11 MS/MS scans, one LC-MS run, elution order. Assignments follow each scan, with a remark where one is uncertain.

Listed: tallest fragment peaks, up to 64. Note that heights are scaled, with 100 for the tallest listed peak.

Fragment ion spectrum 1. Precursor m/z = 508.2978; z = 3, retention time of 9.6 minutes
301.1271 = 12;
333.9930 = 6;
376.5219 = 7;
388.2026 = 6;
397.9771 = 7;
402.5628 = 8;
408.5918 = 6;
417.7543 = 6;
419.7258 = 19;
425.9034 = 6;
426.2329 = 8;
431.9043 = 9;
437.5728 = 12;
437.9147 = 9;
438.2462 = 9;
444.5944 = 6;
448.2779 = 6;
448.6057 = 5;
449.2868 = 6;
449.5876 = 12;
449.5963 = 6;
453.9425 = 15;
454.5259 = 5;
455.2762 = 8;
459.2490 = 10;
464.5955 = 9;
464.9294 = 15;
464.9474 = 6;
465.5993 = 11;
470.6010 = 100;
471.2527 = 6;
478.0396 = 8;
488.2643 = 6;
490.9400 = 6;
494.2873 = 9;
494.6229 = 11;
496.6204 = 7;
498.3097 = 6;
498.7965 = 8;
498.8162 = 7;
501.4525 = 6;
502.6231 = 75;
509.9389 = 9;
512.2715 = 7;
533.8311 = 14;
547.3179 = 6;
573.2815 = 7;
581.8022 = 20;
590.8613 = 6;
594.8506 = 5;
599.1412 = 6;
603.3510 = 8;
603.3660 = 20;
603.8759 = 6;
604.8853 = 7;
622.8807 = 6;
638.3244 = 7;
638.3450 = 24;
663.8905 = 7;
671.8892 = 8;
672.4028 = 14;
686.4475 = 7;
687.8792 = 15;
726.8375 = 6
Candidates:
  YHRAPGRGQRLVL | 60%
Annotated peaks: 498.31 (y9++); 533.83 (y10++ +A); 453.94 (y12+++ +HR); 301.13 (b2 +YH); 419.73 (b7++); 512.27 (b9++ +GQ); 603.37 (y11-NH3++); 671.89 (y12-NH3++); 581.80 (b10-NH3++); 638.35 (b11-NH3++); 687.88 (b12-NH3++); 502.62 (precursor-NH3+++); 455.28 (internal GQRL)

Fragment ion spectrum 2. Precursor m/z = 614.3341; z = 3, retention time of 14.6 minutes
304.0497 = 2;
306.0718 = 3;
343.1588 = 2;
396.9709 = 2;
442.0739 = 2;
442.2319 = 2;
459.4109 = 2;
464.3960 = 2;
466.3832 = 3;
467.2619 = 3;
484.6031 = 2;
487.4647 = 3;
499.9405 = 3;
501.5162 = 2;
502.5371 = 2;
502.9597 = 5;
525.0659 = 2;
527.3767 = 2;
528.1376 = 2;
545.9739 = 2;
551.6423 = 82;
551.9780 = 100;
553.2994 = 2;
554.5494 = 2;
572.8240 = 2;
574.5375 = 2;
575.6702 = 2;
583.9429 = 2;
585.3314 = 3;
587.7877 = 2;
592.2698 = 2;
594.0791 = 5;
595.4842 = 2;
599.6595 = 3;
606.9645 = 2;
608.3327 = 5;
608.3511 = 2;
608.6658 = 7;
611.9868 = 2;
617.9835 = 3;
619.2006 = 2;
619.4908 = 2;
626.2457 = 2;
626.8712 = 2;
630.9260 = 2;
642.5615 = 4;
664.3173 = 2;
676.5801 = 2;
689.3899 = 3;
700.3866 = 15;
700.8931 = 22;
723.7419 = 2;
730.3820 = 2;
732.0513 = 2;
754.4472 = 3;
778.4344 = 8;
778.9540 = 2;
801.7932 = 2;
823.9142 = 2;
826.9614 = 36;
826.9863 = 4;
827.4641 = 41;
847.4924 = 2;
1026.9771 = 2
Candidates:
  STPGVPYRVLEHTKKE | 80%
Annotated peaks: 700.39 (y11++); 778.43 (y13++ +GV); 826.96 (y14++ +P); 551.64 (y14+++); 343.16 (b4); 442.23 (b5 +V); 608.33 (precursor-H2O+++); 608.67 (precursor-NH3+++); 551.98 (y14+++ isotope); 700.89 (y11++ isotope); 827.46 (y14++ isotope)

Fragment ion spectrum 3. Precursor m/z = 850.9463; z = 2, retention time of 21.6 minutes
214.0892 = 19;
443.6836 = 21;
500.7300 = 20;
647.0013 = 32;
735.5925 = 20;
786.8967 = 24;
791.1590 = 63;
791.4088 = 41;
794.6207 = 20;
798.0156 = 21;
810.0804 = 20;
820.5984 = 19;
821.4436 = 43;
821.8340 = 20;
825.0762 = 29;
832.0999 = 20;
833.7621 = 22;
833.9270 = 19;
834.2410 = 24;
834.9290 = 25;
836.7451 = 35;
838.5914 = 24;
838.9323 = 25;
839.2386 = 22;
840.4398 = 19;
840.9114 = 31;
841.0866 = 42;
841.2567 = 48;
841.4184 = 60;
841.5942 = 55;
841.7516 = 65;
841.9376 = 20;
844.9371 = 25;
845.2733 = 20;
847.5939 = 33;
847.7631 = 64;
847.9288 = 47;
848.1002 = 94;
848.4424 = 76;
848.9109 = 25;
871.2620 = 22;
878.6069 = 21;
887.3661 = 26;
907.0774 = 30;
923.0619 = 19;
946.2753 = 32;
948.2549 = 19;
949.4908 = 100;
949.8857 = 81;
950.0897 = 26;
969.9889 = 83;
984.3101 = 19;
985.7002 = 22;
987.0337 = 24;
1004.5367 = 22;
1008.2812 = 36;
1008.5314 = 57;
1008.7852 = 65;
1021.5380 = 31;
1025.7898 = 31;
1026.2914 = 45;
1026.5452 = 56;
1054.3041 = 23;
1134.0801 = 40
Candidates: unidentified

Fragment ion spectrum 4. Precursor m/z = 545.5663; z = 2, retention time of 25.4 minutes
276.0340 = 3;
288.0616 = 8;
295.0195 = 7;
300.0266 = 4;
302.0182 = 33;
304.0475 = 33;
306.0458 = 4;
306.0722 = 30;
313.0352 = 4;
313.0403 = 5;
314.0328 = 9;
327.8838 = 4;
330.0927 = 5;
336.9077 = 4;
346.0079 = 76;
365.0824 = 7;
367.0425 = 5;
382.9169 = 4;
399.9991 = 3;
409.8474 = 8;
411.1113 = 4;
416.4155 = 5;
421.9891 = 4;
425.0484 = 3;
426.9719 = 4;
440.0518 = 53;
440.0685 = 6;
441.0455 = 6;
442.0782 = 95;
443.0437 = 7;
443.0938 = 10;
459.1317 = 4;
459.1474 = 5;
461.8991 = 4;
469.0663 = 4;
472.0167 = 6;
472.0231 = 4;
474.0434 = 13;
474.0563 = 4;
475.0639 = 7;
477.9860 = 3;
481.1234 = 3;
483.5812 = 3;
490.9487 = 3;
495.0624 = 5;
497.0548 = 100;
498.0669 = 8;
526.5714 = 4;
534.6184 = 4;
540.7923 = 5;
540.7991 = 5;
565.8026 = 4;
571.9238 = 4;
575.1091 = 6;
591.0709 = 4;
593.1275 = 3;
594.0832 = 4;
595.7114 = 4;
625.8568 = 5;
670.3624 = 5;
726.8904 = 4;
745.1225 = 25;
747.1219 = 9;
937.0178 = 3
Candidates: unassigned

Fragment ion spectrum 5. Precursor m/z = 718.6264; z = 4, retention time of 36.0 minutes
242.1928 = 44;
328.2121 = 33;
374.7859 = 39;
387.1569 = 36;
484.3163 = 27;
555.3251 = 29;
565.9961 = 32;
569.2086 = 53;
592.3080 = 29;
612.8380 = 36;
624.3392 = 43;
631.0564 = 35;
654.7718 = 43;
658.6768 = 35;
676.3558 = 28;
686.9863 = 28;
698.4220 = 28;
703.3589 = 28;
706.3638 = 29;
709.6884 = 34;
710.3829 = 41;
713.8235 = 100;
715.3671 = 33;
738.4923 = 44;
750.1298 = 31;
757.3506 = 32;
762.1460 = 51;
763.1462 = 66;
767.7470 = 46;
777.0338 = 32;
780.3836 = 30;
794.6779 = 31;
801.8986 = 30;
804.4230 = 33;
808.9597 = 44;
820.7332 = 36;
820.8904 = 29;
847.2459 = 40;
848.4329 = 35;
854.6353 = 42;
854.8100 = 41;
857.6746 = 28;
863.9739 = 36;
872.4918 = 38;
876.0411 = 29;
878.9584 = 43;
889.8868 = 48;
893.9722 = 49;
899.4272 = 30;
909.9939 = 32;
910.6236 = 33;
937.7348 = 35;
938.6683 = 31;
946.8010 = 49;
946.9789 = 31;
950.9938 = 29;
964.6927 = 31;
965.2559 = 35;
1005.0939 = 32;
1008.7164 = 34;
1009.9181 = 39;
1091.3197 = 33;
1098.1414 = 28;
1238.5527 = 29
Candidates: unassigned

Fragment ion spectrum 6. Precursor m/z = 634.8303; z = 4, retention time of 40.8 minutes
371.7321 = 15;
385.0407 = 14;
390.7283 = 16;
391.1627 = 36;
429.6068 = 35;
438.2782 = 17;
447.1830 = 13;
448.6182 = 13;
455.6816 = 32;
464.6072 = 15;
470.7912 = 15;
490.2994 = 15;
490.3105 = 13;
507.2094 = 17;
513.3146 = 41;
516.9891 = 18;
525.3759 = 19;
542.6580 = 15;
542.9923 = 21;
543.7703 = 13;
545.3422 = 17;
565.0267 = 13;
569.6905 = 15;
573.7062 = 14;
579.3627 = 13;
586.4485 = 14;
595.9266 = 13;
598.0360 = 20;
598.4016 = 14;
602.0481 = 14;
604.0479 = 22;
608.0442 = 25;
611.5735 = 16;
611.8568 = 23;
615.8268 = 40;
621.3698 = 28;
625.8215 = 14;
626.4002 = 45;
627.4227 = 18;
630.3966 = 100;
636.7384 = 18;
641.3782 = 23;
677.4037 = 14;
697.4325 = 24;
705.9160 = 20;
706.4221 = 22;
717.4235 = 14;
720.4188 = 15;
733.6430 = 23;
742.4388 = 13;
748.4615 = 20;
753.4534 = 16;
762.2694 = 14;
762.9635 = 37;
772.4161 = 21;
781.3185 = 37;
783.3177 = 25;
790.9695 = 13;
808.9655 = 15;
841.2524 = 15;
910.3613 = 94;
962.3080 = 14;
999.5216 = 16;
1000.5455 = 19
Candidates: unknown

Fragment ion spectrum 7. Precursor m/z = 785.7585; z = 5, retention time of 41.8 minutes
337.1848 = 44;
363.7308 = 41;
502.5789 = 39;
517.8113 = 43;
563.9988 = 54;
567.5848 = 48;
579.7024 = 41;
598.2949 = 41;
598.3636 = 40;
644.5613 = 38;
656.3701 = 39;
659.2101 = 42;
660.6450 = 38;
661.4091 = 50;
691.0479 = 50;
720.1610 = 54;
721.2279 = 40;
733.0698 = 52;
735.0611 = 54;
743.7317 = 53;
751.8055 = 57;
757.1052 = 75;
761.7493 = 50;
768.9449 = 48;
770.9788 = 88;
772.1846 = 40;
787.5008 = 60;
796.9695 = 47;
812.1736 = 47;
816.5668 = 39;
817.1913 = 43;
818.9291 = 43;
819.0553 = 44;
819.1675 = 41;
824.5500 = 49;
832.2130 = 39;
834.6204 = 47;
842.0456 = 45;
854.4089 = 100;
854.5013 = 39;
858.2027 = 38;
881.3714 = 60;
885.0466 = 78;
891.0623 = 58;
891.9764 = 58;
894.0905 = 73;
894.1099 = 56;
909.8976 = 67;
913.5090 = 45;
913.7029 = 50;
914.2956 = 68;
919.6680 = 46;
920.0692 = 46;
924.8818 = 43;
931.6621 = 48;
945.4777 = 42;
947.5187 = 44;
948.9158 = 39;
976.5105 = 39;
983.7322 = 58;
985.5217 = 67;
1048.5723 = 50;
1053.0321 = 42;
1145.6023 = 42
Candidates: unidentified

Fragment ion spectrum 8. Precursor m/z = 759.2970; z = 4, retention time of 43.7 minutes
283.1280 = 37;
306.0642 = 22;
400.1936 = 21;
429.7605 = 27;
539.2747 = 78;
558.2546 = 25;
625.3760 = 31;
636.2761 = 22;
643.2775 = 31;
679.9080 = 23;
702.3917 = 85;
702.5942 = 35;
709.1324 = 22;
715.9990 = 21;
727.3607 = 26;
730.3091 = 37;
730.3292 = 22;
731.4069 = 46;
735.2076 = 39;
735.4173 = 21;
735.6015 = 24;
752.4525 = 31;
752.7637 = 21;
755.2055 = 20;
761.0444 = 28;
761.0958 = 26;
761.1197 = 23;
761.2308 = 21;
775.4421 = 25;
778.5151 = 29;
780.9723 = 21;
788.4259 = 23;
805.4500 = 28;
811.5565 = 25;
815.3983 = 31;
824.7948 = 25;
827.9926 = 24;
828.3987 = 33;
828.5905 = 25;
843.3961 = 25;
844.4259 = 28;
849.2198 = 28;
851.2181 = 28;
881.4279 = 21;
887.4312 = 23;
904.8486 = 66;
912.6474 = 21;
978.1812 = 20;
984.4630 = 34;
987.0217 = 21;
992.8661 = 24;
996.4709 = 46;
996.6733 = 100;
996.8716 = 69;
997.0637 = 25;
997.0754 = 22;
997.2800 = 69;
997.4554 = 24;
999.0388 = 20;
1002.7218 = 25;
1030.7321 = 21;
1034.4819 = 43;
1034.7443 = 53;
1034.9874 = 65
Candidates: unidentified

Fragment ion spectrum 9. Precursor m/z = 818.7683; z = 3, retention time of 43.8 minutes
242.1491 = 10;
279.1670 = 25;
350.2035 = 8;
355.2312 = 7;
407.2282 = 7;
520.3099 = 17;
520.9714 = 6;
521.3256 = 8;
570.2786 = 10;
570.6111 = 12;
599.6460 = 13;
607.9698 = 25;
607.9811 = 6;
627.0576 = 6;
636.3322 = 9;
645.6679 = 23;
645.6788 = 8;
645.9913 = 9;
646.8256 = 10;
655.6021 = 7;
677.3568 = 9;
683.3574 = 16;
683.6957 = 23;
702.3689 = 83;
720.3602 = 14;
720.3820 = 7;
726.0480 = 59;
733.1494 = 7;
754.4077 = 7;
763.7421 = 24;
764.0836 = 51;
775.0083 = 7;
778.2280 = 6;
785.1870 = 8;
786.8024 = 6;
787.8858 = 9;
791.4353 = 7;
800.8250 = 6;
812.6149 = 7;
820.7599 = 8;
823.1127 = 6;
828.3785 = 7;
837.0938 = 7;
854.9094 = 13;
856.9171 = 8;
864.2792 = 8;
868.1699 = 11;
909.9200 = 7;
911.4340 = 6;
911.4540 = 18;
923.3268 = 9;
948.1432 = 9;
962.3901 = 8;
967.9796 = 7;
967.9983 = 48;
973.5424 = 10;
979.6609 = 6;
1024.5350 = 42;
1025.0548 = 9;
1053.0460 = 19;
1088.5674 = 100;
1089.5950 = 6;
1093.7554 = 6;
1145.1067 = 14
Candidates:
  SAQSSERRVVAHMPGDIIIGALF | 90%
Share of listed intensity explained: 35%
Cleavages seen: 8 of 22
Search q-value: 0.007
Protein: Metabotropic glutamate receptor 5 (Grm5, Q3UVX5)
Location: 19-41
Annotated peaks: 279.17 (y2 +LF); 350.20 (y3 +A); 407.23 (y4 +G); 520.31 (y5 +I); 720.36 (b13++); 854.91 (b16++ +PGD); 911.45 (b17++ +I); 968.00 (b18++ +I); 1024.54 (b19++ +I); 1053.05 (b20++ +G); 1088.57 (b21++ +A); 1145.11 (b22++ +L); 242.15 (internal IGA); 355.23 (internal IIGA)

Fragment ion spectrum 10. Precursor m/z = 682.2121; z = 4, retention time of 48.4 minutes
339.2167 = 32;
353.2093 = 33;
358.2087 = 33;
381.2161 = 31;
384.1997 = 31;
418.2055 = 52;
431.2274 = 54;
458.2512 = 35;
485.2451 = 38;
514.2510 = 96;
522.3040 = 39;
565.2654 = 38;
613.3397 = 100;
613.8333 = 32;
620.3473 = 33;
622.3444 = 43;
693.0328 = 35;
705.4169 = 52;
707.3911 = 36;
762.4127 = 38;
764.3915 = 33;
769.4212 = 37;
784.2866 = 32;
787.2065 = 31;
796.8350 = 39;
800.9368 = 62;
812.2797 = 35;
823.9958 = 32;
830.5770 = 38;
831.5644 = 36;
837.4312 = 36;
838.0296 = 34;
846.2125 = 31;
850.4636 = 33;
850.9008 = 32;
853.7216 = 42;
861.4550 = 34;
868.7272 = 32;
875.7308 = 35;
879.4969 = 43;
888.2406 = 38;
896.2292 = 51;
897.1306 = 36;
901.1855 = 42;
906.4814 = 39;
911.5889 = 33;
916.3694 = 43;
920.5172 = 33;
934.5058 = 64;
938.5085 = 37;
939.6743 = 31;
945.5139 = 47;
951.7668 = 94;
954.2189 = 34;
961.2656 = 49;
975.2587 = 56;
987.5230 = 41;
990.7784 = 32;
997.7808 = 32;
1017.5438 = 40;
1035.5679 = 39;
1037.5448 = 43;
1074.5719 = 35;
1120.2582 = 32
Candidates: unassigned

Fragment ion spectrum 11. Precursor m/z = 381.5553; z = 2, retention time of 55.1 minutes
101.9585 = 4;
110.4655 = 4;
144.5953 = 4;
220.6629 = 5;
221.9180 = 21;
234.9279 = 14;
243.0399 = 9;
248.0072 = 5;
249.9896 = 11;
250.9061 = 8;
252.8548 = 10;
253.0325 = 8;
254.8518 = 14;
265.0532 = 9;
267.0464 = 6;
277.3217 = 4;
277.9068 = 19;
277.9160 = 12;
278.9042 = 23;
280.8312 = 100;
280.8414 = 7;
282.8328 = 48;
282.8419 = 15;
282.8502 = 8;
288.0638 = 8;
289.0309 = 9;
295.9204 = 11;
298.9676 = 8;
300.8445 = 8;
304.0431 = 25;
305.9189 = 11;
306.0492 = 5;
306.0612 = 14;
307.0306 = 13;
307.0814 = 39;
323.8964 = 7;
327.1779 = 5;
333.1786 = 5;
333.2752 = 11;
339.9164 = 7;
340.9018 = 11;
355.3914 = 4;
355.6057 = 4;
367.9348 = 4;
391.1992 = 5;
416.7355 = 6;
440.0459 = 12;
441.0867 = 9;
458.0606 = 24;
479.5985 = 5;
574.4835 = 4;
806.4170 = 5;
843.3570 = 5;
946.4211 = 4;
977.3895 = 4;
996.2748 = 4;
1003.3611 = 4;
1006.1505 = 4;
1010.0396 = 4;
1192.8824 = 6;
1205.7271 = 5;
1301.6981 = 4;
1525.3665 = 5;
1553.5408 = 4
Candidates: no reliable match

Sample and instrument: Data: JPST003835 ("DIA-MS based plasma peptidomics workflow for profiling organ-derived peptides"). The biological source of the sample is Mus musculus. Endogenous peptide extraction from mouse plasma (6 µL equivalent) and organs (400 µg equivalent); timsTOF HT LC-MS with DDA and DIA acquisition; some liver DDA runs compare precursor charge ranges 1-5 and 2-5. Sample conditions: material: hippocampus; extract: endogenous peptide extract. Note that the peptides were measured with no protease digestion. Which instrument? timsTOF HT.